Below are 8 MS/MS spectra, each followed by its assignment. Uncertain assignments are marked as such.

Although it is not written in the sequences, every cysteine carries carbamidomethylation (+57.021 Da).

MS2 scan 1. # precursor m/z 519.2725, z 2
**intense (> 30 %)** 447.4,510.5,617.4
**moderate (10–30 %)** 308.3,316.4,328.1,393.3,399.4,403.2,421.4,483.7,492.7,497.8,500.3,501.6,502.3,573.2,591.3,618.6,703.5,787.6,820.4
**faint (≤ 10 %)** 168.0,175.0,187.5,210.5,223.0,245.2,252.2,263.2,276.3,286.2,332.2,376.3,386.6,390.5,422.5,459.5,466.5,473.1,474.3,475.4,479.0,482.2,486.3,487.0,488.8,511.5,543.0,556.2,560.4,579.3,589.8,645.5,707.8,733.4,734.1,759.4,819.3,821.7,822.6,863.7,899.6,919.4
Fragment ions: 390.5 (y3 +QSR), 447.4 (y4 +G), 617.4 (y6 +VA), 787.6 (y8 +GI), 308.3 (b3 +SYG), 421.4 (b4 +I), 591.3 (b6 +VA), 863.7 (b9 +GQS), 245.2 (y2-NH3), 759.4 (b8-NH3), 393.3 (a4), 510.5 (p-H2O^2), 422.5 (b4+i), 618.6 (y6+i)
Peptide matches:
#1 SYGIVAGQSR | 85%
Elemental formula: C44H72N14O15
Intensity explained: 48%
Order not shown by the fragments: S1-Y2, V5-A6, Q8-S9

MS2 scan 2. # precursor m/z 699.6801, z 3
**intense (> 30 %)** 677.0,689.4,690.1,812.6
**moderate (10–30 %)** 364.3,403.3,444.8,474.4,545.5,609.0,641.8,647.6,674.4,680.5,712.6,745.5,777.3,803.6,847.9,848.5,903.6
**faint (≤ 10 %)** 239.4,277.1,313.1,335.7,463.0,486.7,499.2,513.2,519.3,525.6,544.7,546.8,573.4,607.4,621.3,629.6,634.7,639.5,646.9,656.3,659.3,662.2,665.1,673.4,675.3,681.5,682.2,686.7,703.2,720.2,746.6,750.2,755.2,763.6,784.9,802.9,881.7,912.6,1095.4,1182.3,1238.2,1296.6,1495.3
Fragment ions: 403.3 (y3 +EVR), 474.4 (y4 +A), 545.5 (y5 +A), 674.4 (y6 +Q(+0.98)), 745.5 (y7 +A), 609.0 (y12^2), 677.0 (b12^2), 712.6 (b13^2 +A), 777.3 (b14^2 +Q(+0.98)), 812.6 (b15^2 +A), 847.9 (b16^2 +A), 912.6 (b17^2 +E), 656.3 (y6-H2O), 803.6 (b15-H2O^2), 903.6 (b17-H2O^2), 639.5 (a5), 675.3 (y6+i), 746.6 (y7+i)
Peptide matches:
#1 FYKLDVDDVGEAAQ(+0.98)AAEVR | 95%
Elemental formula: C92H141N23O33
Intensity explained: 33%
From protein: Thioredoxin domain-containing protein (M408DRAFT_327158, A0A0C3BJQ6)
Taxon: Serendipita vermifera
Order not shown by the fragments: F1-D7, D8-A12, V18-R19

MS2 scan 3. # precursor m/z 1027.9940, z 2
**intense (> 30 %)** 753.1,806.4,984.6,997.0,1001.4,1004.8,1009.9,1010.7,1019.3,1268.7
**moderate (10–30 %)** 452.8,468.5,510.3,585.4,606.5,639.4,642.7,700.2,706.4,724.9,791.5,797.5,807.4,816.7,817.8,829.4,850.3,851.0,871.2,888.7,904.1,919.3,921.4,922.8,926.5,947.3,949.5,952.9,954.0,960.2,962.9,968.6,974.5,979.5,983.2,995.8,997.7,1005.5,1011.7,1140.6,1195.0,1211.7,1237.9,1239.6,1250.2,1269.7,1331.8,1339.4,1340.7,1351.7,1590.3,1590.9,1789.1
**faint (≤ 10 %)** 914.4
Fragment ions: 606.5 (y6), 806.4 (y8 +EA), 921.4 (y9 +D), 1268.7 (y12 +PVE(+21.98)), 1339.4 (y13 +A), 1019.3 (p-H2O^2), 807.4 (y8+i), 1269.7 (y12+i)
Peptide matches:
#1 EVSATEVAPVEDEAASSLTK plus a sodium ion in place of a proton (+21.982 Da), site not determined | 40%

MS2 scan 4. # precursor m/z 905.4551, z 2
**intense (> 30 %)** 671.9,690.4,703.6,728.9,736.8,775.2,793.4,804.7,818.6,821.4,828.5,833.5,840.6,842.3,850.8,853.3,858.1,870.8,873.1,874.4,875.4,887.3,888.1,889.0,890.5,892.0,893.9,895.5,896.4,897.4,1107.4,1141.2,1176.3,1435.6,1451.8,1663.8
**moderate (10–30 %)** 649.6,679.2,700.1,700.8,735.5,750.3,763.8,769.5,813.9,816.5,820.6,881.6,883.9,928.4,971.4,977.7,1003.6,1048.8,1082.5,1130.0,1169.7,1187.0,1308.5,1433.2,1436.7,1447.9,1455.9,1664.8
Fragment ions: 1107.4 (y11), 763.8 (y15^2), 820.6 (y16^2 +N), 1176.3 (b12), 1435.6 (b15 +SAT), 1663.8 (b17 +LD), 1436.7 (b15+i), 1664.8 (b17+i)
Peptide matches:
#1 GLNAPLDGDSTLSATLDK, carrying a sodium ion in place of a proton (+21.982 Da) at an undetermined site | 35%

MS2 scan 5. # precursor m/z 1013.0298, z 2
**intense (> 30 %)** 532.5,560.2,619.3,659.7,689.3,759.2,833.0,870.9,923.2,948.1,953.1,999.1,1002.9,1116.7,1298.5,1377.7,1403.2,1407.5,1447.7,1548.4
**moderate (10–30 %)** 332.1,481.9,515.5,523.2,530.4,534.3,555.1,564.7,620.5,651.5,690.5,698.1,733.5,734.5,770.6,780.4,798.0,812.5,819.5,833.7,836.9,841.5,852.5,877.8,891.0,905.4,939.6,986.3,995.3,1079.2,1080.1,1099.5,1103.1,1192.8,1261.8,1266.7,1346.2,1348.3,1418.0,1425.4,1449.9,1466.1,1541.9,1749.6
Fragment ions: 532.5 (y4), 619.3 (y5 +S), 734.5 (y6 +N(+0.98)), 1116.7 (y10), 1447.7 (y13 +PYA), 1548.4 (y14 +T), 939.6 (y17^2 +ETV), 1192.8 (b11), 1099.5 (y10-NH3), 560.2 (b5-H2O)
Peptide matches:
#1 FETVTPYAIGIVN(+0.98)SPM(+15.99)LR | 95%
Elemental formula: C92H145N21O28S
Intensity explained: 24%
From protein: Uncharacterized protein (M408DRAFT_326783, A0A0C2XTB9)
Taxon: Serendipita vermifera
Order not shown by the fragments: E2-V4, P6-A8, I9-I11, P15-R18

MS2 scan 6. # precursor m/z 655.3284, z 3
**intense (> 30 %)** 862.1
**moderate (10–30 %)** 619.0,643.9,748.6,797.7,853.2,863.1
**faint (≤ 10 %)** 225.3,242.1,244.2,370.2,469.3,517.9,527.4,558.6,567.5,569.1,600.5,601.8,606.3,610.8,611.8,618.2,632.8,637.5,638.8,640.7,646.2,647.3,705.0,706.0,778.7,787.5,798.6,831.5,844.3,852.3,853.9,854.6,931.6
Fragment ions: none
Peptide matches: unassigned

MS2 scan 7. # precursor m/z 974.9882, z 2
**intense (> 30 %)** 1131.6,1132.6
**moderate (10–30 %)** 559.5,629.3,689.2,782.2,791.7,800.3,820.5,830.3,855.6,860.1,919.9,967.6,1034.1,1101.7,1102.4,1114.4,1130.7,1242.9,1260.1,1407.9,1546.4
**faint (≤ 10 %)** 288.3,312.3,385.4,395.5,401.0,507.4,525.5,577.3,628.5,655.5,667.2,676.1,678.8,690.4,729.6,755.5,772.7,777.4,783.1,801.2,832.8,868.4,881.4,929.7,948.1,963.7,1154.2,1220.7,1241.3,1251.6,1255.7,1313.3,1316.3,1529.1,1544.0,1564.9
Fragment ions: 288.3 (y2 +LR), 676.1 (y6), 777.4 (y7 +T), 1034.1 (y10 +ADA), 1131.6 (y11 +P), 1101.7 (b11), 1114.4 (y11-NH3), 1241.3 (y12-H2O), 800.3 (b8-H2O), 1255.7 (b13-H2O), 830.3 (y8-H2O or y16-H2O^2), 1132.6 (y11+i)
Peptide matches:
#1 TIGLSAFQPADATSAN(+0.98)DLR | 95%
Elemental formula: C83H133N23O31
Intensity explained: 35%
From protein: Uncharacterized protein (M408DRAFT_308414, A0A0C2WQJ8)
Taxon: Serendipita vermifera
Order not shown by the fragments: T1-Q8, A10-D11, S14-D17, L18-R19

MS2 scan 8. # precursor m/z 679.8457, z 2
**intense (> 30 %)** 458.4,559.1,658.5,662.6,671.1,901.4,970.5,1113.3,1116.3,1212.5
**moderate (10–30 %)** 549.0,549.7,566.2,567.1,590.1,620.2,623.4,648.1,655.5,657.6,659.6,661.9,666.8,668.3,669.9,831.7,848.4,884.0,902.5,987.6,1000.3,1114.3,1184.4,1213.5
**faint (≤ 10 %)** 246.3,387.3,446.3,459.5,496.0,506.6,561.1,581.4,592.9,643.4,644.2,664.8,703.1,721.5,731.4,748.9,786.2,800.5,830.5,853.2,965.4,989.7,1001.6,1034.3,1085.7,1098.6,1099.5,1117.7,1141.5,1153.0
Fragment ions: 246.3 (y2 +VK), 458.4 (y4 +VL), 987.6 (y9), 1116.3 (y10 +E), 559.1 (y10^2), 623.4 (y11^2 +E), 901.4 (b8), 1000.3 (b9 +V), 1113.3 (b10 +L), 1212.5 (b11 +V), 1098.6 (y10-H2O), 671.1 (p-H2O^2), 459.5 (y4+i), 902.5 (b8+i), 1114.3 (b10+i), 1213.5 (b11+i)
Peptide matches:
#1 LEEGTYADVLVK + a sodium ion in place of a proton (+21.982 Da) (site open) | 90%
From protein: Phosphatidylglycerol/phosphatidylinositol transfer protein (M408DRAFT_244127, A0A0C3AVZ0)
Taxon: Serendipita vermifera

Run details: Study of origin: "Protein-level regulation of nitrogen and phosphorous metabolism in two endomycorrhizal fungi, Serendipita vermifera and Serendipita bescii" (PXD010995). Biological source: Serendipita vermifera MAFF 305830. Digestion of the proteins employed trypsin. The fragment scans are low resolution (about ±0.5 m/z).